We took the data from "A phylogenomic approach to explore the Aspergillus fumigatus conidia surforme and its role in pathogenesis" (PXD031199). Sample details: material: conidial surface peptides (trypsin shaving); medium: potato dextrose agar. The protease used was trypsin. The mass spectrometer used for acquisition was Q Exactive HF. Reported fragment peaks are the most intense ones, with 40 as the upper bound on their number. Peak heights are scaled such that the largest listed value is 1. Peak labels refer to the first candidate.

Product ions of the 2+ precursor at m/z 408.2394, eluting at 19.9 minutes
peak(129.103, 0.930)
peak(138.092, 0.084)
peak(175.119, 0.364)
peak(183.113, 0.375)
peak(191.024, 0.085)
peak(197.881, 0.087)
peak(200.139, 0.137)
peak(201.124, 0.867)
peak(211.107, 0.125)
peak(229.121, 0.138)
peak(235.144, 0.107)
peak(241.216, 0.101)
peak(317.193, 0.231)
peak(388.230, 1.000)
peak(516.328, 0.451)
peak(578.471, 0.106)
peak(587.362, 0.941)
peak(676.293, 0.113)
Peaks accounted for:
175.119,y1 +R
317.193,y3 +AA
388.230,y4 +A
516.328,y5 +K
587.362,y6 +A
229.121,b2 +EV
211.107,b2-H2O
201.124,a2
200.139,internal AK
Ranked matches:
  EVAKAAAR: confident, 99%
Modifications: none; Calculated mass: 814.4661 Da; Explained intensity: 68%; Cleavages seen: 5 of 7; Cleavage: one end was not made by the enzyme; Order not fixed by the main ion series: E1-V2